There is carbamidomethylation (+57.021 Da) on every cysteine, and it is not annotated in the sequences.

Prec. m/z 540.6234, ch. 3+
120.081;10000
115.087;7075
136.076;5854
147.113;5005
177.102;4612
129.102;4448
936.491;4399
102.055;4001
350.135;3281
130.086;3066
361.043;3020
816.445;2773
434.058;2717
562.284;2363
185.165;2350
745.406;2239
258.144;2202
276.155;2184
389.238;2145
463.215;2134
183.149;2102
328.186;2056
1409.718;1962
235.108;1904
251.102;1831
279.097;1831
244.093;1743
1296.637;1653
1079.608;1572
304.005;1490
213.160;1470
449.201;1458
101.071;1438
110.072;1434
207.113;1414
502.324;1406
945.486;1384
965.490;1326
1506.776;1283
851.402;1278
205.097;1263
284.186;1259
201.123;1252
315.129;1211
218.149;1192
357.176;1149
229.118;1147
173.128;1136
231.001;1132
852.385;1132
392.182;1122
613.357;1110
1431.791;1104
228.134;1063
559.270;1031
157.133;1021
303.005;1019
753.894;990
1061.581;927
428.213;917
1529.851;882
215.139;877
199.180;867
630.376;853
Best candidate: VLDYAIEADQLIEK
How sure: almost certain, 99%
PTMs: none | Elemental formula: C73H118N16O25 | Theoretical neutral mass: 1618.8454 Da | Share of listed intensity explained: 44% | Backbone bonds with an ion: 11 of 13 | Source protein: Spectrin beta chain (sptbn2, A0AB32TRJ9) | Measured neutral mass: 1618.848 Da
Peaks accounted for:
- immonium Q, 101.07
- immonium E, 102.06
- y1-H2O, 129.10
- y1-NH3, 130.09
- immonium Y, 136.08
- y1, 147.11
- a2, 185.17
- b2, 213.16
- y2-H2O, 258.14
- y2, 276.16
- int ADQ, 315.13
- b3, 328.19
- int DYA, 350.14
- int DQL, 357.18
- y3, 389.24
- int LDY, 392.18
- int ADQL, 428.21
- int LDYA, 463.22
- y4, 502.32
- b5, 562.28
- y5-NH3, 613.36
- y5, 630.38
- y6, 745.41
- y7, 816.45
- y8, 945.49

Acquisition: Source organism: Danio rerio. Conditions of this sample: material: larval heads. Digestion was done with trypsin. Spectra from Q Exactive. These are deconvoluted peaks, so an ion of higher charge, the precursor included, can appear at its 1+ m/z.